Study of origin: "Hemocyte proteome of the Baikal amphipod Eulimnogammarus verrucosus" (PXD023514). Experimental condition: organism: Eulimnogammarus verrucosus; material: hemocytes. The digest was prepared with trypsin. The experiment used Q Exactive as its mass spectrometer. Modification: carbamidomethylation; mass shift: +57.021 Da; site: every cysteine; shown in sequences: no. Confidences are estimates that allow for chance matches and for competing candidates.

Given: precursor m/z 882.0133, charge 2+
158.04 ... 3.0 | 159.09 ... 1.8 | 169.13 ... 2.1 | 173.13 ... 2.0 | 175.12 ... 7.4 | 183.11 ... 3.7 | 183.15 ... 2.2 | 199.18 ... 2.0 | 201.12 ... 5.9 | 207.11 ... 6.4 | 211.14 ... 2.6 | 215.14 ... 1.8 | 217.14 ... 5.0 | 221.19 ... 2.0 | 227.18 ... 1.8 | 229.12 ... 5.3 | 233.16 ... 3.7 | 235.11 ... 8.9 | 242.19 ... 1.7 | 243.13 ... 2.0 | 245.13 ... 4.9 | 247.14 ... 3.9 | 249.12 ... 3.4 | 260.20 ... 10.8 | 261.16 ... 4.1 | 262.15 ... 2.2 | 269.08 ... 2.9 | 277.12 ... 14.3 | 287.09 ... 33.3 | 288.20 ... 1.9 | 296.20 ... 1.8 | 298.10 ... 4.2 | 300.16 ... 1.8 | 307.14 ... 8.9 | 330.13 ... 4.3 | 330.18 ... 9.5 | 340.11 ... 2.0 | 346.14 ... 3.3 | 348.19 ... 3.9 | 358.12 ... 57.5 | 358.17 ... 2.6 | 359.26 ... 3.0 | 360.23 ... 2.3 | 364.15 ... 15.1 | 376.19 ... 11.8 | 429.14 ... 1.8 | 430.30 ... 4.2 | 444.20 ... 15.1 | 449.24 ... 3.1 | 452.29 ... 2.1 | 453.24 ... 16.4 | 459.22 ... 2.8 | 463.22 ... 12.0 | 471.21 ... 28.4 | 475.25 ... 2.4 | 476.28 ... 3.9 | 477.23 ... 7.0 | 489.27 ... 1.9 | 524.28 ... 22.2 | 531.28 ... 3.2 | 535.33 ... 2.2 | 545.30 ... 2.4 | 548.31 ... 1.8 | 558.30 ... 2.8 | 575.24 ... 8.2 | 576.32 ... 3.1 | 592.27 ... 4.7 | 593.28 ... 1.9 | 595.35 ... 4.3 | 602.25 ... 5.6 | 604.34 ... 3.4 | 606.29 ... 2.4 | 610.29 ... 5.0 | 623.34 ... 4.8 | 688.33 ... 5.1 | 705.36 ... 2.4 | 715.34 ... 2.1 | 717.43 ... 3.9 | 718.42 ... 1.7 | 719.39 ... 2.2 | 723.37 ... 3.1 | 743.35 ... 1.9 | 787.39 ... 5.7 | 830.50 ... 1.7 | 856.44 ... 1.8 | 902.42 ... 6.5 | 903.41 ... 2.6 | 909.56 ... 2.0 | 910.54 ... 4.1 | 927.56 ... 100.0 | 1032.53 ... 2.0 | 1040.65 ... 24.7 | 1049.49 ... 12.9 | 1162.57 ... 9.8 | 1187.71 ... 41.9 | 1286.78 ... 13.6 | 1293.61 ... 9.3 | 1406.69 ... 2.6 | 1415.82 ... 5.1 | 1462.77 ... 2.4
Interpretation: ISFEVFLPILQTISR
How sure: 99%
Calculated mass: 1762.0029 Da
Precursor mass error: +5.2 ppm
Matched intensity: 42%
Bond coverage: 12 of 14
Precursor neutral mass: 1762.012 Da
Order not fixed by the main ion series: I1-S2, T12-I13
Ions assigned: 173.13 a2, 175.12 y1, 183.11 b2-H2O, 201.12 b2, 262.15 y2, 330.18 b3-H2O, 346.14 internal-SFE-H2O, 348.19 b3, 360.23 internal-VFL, 364.15 internal-SFE, 376.19 internal-FEV, 449.24 a4, 452.29 internal-PILQ, 459.22 b4-H2O, 463.22 internal-SFEV, 476.28 y4, 477.23 b4, 489.27 internal-EVFL, 558.30 b5-H2O, 604.34 y5, 705.36 b6-H2O, 717.43 y6, 723.37 b6, 830.50 y7, 909.56 y8-H2O, 910.54 y8-NH3, 927.56 y8, 1040.65 y9, 1187.71 y10, 1286.78 y11, 1415.82 y12